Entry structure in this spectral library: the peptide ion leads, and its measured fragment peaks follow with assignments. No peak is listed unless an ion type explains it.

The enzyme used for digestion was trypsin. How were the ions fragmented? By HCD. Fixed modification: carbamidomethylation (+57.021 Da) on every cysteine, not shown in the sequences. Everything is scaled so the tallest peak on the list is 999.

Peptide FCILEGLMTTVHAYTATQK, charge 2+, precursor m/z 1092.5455
1763.90 142 (y16)
1650.81 207 (y15)
1521.78 344 (y14)
1464.74 100 (y13)
1351.67 277 (y12)
1220.63 267 (y11)
1119.58 147 (y10)
1018.53 123 (y9)
919.46 373 (y8)
901.45 77 (y8-H2O)
782.40 191 (y7)
720.34 79 (b6)
711.37 177 (y6)
548.31 139 (y5)
534.28 93 (b4)
421.19 559 (b3)
387.20 120 (int CIL)
376.22 119 (y3)
308.11 999 (b2)
300.15 80 (int LEG)
280.11 101 (a2)
274.12 113 (int CI)
258.14 88 (y2-NH3)
243.13 119 (int LE)
227.18 86 (int IL)
Est. probability: 99%